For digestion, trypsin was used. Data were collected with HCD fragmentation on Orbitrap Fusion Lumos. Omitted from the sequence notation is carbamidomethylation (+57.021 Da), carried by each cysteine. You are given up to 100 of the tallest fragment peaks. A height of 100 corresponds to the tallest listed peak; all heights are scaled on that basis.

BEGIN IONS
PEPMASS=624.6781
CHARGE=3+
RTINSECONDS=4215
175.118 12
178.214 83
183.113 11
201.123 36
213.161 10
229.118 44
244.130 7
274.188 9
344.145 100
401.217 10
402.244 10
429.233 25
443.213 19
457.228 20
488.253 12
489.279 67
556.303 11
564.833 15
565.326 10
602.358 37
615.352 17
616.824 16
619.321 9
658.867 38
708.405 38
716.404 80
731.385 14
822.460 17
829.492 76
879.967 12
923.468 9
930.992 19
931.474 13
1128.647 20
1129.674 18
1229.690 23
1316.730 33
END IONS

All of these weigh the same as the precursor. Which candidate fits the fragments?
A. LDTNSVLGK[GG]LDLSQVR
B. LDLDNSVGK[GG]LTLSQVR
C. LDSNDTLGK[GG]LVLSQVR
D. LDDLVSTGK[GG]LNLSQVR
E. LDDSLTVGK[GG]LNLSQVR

D: LDDLVSTGK[GG]LNLSQVR. Matched b and y ions by option: 9 for A, 10 for B, 8 for C, 20 for D and 13 for E.

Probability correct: 99%
Identified fragments: 175.118: y1; 274.188: y2; 402.244: y3; 489.279: y4; 602.358: y5; 716.404: y6; 829.492: y7; 1128.647: y9; 564.833: y9²⁺; 1229.690: y10; 615.352: y10²⁺; 1316.730: y11; 658.867: y11²⁺; 708.405: y12²⁺; 822.460: y14²⁺; 879.967: y15²⁺; 229.118: b2; 344.145: b3; 457.228: b4; 556.303: b5; 201.123: a2; 429.233: a4; 213.161: int(LV); 401.217: int(TGK[GG]); 443.213: int(DDLV)